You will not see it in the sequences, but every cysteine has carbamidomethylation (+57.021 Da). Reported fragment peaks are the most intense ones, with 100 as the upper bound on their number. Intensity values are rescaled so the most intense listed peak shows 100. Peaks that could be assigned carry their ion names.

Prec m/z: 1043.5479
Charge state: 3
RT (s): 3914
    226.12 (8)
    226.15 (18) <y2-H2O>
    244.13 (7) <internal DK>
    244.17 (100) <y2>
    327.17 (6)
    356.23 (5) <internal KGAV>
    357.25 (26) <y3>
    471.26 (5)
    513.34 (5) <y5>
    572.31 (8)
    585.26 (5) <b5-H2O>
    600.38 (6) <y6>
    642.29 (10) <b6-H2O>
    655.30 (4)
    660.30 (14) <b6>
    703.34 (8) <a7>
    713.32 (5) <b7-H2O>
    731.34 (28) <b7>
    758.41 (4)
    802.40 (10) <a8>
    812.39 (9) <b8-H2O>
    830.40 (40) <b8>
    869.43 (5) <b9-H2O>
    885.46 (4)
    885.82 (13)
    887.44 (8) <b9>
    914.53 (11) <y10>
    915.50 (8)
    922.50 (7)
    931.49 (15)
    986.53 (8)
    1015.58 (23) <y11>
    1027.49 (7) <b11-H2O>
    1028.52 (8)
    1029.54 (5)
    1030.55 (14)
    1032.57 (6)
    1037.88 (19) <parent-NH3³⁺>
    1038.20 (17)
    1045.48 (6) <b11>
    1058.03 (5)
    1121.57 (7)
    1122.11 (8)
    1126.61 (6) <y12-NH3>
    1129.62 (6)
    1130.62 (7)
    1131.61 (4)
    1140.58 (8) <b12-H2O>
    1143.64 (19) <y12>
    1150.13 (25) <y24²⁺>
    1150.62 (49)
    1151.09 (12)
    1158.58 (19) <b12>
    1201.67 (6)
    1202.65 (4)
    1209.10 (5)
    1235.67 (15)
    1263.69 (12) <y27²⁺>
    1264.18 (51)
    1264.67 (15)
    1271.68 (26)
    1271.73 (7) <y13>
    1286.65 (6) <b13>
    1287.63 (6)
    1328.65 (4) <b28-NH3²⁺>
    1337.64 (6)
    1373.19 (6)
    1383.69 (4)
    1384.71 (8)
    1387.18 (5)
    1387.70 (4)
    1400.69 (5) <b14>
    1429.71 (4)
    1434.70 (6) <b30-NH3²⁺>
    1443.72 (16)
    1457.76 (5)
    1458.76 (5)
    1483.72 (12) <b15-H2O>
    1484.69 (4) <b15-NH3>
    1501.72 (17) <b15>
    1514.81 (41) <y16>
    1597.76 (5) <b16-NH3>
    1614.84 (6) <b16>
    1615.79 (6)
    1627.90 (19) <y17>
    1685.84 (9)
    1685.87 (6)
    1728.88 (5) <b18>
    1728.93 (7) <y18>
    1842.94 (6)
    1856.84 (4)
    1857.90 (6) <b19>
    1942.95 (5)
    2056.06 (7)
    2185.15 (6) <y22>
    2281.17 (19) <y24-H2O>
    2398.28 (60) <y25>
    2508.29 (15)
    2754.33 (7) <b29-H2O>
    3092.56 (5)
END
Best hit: (pyro)-QFTDKGAVGGTIQNTLGGEKQTGSGLSGVLPK (confident)
Cleavages seen: 21 of 31
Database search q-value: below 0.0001
Measured neutral mass: 3127.622 Da
Stretches of unproven order: Q1-K5, G23-L26, G28-V29, P31-K32

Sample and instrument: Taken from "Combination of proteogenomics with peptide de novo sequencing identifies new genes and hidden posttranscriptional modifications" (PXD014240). The sample comes from Sordaria macrospora. Sample details: strain: R19027 (wild type); genotype: wild type; genome: PRJNA391581; material: mycelium; time: 7 days; medium: BMM liquid medium; method: trypsin digestion, pH 8. Protease used: trypsin.